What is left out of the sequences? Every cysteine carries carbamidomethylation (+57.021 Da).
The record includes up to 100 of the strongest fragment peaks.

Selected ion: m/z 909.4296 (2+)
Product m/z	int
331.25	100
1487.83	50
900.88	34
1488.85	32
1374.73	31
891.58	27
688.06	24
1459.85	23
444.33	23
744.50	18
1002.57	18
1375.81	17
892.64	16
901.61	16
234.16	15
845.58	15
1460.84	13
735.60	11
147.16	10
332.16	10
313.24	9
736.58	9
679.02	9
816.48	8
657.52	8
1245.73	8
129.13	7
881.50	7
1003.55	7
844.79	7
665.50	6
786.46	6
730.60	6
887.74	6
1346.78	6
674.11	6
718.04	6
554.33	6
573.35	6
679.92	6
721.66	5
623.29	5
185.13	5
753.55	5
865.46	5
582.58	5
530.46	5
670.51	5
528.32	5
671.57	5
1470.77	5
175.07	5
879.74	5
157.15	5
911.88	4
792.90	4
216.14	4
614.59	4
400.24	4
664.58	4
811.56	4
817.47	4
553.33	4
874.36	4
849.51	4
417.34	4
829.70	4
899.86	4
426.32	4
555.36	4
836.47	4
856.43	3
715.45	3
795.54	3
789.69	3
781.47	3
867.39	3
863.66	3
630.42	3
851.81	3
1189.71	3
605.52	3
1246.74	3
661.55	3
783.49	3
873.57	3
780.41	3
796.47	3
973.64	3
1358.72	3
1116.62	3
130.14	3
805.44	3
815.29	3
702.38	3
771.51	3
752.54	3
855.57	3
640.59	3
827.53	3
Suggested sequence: RNEKEETDNEELPSK
Conf.: high, 99%
Molecular formula: C73H120N22O32
Error: +0.4 ppm
Share of listed intensity explained: 54%
Backbone bonds with an ion: 11 of 14
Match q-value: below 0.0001
Species: Toxoplasma gondii
Order not shown by the fragments: R1-E3, T7-D8
Matched peaks: 147.16 -> y1 | 234.16 -> y2 | 313.24 -> y3-H2O | 331.25 -> y3 | 400.24 -> b3 | 426.32 -> y4-H2O | 444.33 -> y4 | 528.32 -> b4 | 573.35 -> y5 | 657.52 -> b5 | 679.02 -> b11-H2O++ | 688.06 -> b11++ | 702.38 -> y6 | 735.60 -> b12-H2O++ | 744.50 -> b12++ | 786.46 -> b6 | 816.48 -> y7 | 817.47 -> y7 isotope | 900.88 -> precursor-H2O++ | 1002.57 -> b8 | 1003.55 -> b8 isotope | 1116.62 -> b9 | 1245.73 -> b10 | 1246.74 -> b10 isotope | 1374.73 -> b11 | 1375.81 -> b11 isotope | 1470.77 -> b12-NH3 | 1487.83 -> b12 | 1488.85 -> b12 isotope

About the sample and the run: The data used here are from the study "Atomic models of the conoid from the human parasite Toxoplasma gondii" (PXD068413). organism=Toxoplasma gondii. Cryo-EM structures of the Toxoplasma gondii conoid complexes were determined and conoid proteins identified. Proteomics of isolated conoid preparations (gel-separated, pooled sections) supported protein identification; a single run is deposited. Proteins were cut into peptides with trypsin. Instrument | Orbitrap Eclipse. Fragment m/z values are accurate only to about 0.5.